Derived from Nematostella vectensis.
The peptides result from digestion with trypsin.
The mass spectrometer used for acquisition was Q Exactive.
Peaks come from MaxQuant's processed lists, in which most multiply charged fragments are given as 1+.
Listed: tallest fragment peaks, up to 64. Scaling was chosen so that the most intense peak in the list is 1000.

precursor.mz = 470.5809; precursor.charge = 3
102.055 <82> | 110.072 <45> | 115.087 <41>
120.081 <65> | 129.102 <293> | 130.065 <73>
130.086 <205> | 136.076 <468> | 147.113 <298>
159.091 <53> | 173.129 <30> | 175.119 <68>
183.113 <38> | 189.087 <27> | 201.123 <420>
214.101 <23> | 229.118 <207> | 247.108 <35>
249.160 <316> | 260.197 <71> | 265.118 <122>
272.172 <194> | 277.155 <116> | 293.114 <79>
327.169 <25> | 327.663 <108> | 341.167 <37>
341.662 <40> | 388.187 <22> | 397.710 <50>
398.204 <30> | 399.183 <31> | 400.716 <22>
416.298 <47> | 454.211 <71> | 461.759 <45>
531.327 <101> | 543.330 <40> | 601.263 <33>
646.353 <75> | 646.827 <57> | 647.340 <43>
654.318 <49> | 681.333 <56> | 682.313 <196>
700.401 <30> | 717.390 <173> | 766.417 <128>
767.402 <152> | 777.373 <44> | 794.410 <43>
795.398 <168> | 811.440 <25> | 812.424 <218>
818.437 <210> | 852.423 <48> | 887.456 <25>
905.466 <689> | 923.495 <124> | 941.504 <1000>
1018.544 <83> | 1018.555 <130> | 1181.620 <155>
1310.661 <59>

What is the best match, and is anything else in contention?
VEYLSTADDRLK
Est. probability: 99%

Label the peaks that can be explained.
imm. E = 102.055 | y1-H2O = 129.102 | y1-NH3 = 130.086 | imm. Y = 136.076 | y1 = 147.113 | int(ST) = 189.087 | a2 = 201.123 | b2 = 229.118 | int(YL-CO) = 249.160 | y2 = 260.197 | int(EY-CO) = 265.118 | int(YL) = 277.155 | int(EY) = 293.114 | y7-H2O^2 = 400.716 | y3 = 416.298 | y4 = 531.327 | y5 = 646.353 | y11-H2O^2 = 646.827 | y6 = 717.390 | y7 = 818.437 | y8-H2O = 887.456 | y8 = 905.466 | y9 = 1018.555 | y10 = 1181.620 | y11 = 1310.661

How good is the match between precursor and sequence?
Theoretical m/z 470.5805; mass error +0.8 ppm.